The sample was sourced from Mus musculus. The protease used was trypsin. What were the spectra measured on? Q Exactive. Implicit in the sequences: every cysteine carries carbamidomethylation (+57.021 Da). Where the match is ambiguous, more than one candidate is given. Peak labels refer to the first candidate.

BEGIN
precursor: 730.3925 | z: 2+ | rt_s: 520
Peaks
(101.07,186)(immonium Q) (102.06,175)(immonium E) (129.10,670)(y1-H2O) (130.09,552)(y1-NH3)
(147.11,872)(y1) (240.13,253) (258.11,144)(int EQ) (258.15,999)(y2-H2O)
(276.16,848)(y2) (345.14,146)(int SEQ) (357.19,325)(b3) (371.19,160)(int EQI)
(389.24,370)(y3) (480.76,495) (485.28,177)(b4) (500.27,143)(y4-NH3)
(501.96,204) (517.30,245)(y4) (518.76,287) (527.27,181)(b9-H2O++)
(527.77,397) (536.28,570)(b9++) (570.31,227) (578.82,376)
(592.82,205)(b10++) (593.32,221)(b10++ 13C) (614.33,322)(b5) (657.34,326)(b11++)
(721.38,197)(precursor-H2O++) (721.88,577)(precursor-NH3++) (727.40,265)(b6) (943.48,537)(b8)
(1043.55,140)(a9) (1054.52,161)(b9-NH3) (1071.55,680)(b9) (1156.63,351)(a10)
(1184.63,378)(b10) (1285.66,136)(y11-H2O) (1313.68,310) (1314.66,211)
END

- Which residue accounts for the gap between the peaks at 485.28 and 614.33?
  With a residue mass of 129.04, glutamate (E) matches the gap of 129.05.

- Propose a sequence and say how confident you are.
  RAEKELSEQIEK [very strong]

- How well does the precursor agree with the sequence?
  Compared with the calculated m/z (730.3912), the error amounts to +1.8 ppm.

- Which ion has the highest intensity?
  m/z 258.15 is labelled y2-H2O, which refers to the last 2 residues (EK), charge 1+ after loss of water.

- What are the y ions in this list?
  y1, y2, y3 and y4.

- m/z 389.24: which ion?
  m/z 389.24 = y3; the last 3 residues (IEK), charge 1+.